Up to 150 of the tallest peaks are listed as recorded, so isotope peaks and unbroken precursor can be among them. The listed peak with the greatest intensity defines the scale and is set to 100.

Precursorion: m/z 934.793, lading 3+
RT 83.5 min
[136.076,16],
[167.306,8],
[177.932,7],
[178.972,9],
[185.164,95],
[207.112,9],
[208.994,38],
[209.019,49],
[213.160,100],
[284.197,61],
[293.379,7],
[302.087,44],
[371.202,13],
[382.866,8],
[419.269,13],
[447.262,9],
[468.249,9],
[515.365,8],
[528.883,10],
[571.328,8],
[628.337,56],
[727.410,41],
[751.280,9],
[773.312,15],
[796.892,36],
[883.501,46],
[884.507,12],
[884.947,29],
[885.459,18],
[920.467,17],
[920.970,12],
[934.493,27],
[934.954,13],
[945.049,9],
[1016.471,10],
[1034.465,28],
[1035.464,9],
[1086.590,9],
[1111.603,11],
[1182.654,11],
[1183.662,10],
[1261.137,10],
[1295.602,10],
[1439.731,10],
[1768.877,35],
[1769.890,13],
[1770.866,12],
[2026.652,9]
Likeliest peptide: VIAYNSDEAAPTMQEADLGVVGSLHSK
Posterior probability: 0.99
Elemental formula: C120H192N32O43S
Theoretical neutral mass: 2801.3542 Da
Matched intensity: 63%
Protein's organism: Liquorilactobacillus hordei
Observed mass: 2801.357 Da
Residues whose order the peaks leave open: V1-I2, N5-A9, P11-M13, Q14-E15, D17-L18, G19-V20, S23-L24, H25-K27
Peak labels: imm Y (136.076); a2 (185.164); b2 (213.160); b3 (284.197); y3 (371.202); b4 (447.262); y5 (571.328); y6 (628.337); y7 (727.410); y9 (883.501); y9 isotope (884.507); y17++ (884.947); y18++ (920.467); y18++ isotope (920.970); b10-H2O (1016.471); b10 (1034.465); b10 isotope (1035.464); y11 (1111.603); y12 (1182.654); y12 isotope (1183.662); y25++ (1295.602); y14 (1439.731); y17 (1768.877); y17 isotope (1769.890)

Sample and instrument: Protease used: trypsin. The instrument in this experiment was Q Exactive HF; ions were fragmented by HCD.